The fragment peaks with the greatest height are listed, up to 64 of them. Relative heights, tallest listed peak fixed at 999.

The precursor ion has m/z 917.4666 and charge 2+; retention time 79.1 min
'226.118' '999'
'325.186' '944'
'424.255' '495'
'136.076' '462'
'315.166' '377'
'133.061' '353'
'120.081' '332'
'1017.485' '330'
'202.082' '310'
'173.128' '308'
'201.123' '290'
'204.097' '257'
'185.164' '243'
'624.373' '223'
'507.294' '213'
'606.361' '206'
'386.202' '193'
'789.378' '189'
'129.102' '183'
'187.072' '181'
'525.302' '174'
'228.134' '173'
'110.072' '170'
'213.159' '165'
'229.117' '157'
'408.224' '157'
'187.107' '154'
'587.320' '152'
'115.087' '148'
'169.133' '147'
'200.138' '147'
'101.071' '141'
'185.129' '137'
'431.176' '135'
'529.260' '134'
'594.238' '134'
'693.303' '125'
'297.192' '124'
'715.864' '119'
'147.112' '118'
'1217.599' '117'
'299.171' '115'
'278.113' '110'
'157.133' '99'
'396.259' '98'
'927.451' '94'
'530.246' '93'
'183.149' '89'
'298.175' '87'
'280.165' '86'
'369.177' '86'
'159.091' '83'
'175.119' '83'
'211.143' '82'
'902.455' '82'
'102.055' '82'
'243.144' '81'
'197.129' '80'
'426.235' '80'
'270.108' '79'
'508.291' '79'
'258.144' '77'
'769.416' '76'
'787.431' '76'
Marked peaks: y(1) 133.061 | y(2) 204.097 | b(2) 201.123 | b(3) 298.175 | b(4) 426.235 | b(5) 525.302 | b(6) 624.373 | b(7) 787.431 | b(11) 1217.599 | y(2)-NH3 187.072 | y(3)-H2O 299.171 | b(3)-H2O 280.165 | b(4)-H2O 408.224 | b(5)-H2O 507.294 | b(6)-H2O 606.361 | b(7)-H2O 769.416 | a(2) 173.128 | internal SNL 315.166 | internal PQV 325.186 | internal SNLA 386.202 | internal PQVV 424.255 | internal SDID 431.176 | internal PQVVY 587.320 | imm. Q 101.071 | imm. Y 136.076
Ranked matches:
- SLPQVVYSDIDVSNLAN - 0.99
PTMs: none
Chemical formula: C80H128N20O29
Calculated monoisotopic mass: 1832.9156 Da
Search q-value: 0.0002
Protein: Anastral spindle 2, isoform A (ana2, Q9XZ31)
Species: Drosophila melanogaster
Measured neutral mass: 1832.919 Da

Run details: Organism: Drosophila melanogaster. The digesting enzyme was trypsin. Precursors were fragmented using HCD; instrument: Q Exactive.